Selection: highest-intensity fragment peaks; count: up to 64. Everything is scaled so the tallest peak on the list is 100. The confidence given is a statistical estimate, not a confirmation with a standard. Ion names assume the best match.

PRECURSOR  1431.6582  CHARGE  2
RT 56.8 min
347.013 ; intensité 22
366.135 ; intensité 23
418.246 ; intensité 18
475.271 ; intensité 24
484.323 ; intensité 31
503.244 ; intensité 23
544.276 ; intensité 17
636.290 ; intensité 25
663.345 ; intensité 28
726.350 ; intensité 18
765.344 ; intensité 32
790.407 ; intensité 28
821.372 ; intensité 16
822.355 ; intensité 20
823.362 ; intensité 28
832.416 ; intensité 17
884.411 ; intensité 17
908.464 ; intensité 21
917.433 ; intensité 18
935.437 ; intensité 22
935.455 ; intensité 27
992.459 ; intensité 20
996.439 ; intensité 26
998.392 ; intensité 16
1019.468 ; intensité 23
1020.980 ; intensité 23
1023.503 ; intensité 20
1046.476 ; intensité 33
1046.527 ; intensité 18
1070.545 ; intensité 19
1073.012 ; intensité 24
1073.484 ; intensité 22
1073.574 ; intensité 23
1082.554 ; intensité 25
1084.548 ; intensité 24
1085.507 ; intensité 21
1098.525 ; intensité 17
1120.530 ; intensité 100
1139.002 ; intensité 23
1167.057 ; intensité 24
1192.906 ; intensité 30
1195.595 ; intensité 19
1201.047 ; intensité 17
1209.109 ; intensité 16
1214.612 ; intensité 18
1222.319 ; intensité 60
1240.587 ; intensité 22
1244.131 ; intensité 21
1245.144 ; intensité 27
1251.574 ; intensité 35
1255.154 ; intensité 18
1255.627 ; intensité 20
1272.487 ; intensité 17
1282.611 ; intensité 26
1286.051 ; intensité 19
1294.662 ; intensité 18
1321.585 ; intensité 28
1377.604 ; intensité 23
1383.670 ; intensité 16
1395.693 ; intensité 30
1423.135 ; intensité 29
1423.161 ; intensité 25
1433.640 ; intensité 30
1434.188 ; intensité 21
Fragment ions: b8 = 765.34; b9 = 822.36; y14++ = 823.36; b10-H2O = 917.43; b10 = 935.46; b11 = 992.46; y18++ = 1020.98; y9 = 1098.53; b12 = 1120.53; y11 = 1282.61; y12 = 1383.67; p-NH3++ = 1423.14
Shortlist:
1. SGSDAISFGIGQPDFTSPDYM(+15.99)NDAIIK (0.90)
Modifications: oxidation on M21; Precursor mass error: -1.6 ppm; Explained intensity: 23%; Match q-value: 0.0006; Stretches of unproven order: S1-F8, D14-F15, S17-P18, D19-K27

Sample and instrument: Taxonomy: Candidatus Lokiarchaeum ossiferum. The proteins had been digested by trypsin. Acquired on timsTOF HT.